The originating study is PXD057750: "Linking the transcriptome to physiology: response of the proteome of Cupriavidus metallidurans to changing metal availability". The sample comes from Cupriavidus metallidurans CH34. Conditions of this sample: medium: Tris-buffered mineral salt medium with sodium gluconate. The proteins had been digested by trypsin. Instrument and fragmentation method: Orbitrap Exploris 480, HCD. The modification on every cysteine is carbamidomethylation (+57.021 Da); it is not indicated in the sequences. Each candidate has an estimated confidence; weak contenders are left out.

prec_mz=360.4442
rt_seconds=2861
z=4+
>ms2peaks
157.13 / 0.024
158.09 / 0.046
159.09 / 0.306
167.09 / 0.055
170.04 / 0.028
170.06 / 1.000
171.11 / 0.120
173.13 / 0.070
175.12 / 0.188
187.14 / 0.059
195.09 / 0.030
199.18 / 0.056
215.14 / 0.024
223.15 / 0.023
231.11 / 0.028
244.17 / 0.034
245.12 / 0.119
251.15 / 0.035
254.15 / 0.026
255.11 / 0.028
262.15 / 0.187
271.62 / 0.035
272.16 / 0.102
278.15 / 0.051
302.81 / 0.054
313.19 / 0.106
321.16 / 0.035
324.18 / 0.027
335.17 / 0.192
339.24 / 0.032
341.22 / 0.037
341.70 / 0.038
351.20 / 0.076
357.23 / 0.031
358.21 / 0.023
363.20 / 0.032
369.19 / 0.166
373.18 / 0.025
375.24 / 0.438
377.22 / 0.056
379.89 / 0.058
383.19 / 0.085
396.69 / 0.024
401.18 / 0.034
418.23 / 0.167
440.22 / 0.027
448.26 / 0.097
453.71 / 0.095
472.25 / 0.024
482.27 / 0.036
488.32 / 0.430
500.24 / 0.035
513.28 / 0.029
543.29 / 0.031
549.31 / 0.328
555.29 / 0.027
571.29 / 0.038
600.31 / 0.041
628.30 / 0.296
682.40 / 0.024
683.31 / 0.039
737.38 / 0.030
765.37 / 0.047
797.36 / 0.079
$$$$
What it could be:
1. WDREVAGHLISR	99%
Modifications: none
Calculated monoisotopic mass: 1437.7477 Da
Precursor mass error: -0.0 ppm
Share of listed intensity explained: 39%
Cleavages seen: 9 of 11
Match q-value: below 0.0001
From protein: Long-chain-fatty-acid-CoA ligase (Acyl-CoA synthetase (AMP-forming)/AMP-acid ligase II) (fadD, Q1LK14)
Location: 286-297
Protein's organism: Cupriavidus metallidurans
Measured neutral mass: 1437.748 Da
Ions assigned:
- 158.09: y1-NH3
- 159.09: imm. W
- 175.12: y1
- 245.12: y2-NH3
- 262.15: y2
- 313.19: y5^2
- 341.70: y6^2
- 357.23: y3-H2O
- 358.21: y3-NH3
- 375.24: y3
- 377.22: y7^2
- 379.89: y10^3
- 401.18: internal DRE
- 418.23: y11^3
- 482.27: y9-H2O^2
- 488.32: y4
- 500.24: internal DREV
- 682.40: y6
- 797.36: b7-NH3
Probably co-isolated: GLTLGMK (2+, m/z 360.21): b2 171.11, b3 272.16, y2 278.15, y3 335.17, y4 448.26, y5 549.31